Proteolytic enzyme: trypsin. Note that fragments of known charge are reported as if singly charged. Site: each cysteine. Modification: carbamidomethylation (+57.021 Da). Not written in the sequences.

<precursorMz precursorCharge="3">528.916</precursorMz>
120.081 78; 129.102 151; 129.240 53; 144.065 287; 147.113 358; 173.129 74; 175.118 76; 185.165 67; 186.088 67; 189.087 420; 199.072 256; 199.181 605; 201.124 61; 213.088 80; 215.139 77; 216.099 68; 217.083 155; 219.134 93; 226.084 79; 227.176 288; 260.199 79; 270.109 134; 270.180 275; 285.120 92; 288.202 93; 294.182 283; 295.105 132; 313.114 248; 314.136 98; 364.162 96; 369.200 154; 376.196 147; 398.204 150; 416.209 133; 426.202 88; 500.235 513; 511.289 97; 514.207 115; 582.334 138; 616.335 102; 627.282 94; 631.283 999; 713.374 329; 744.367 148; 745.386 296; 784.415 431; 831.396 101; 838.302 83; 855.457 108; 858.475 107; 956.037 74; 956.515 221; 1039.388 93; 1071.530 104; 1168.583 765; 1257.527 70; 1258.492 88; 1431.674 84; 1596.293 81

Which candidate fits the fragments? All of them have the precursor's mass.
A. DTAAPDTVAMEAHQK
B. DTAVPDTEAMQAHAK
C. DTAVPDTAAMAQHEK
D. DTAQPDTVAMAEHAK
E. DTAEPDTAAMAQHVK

E, that is, DTAEPDTAAMAQHVK. How many b and y ions match? 2 for A, 2 for B, 2 for C, 2 for D and 11 for E.

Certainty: confident
Fragment ions: 1168.583 -> y11, 784.415 -> y7, 189.087 -> a2, 147.113 -> y1, 713.374 -> y6, 199.072 -> b2-H2O, 956.515 -> y9, 217.083 -> b2, 129.102 -> y1-H2O, 582.334 -> y5, 270.109 -> b3-H2O, 514.207 -> b5, 855.457 -> y8, 1071.530 -> y10, 314.136 -> internal-PDT, 511.289 -> y4